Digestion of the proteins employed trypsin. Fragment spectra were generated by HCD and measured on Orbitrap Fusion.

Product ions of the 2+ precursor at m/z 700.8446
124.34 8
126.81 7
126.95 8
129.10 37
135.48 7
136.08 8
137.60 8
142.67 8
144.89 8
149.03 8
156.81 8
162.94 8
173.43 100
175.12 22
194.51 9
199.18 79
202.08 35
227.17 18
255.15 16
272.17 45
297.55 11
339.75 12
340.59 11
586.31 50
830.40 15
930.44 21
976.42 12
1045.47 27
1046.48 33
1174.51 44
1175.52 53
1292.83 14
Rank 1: LIEDTQDWQPR (99%)
PTMs: none | Molecular formula: C61H93N17O21 | Calculated monoisotopic mass: 1399.6732 Da | Bond coverage: 6 of 10 | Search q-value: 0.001 | Protein match: Enigma LIM domain protein-like (pdlim7, B5DGH1) | Residues: 132-142 | Organism: Salmo salar | Neutral mass: 1399.675 Da | Residues whose order the peaks leave open: T5-D7, W8-Q9
Fragment annotation: [(175.12, "y1"), (272.17, "y2"), (586.31, "y4"), (930.44, "y7"), (1045.47, "y8"), (1174.51, "y9"), (227.17, "b2"), (255.15, "y2-NH3"), (199.18, "a2"), (1046.48, "y8 13C"), (1175.52, "y9 13C")]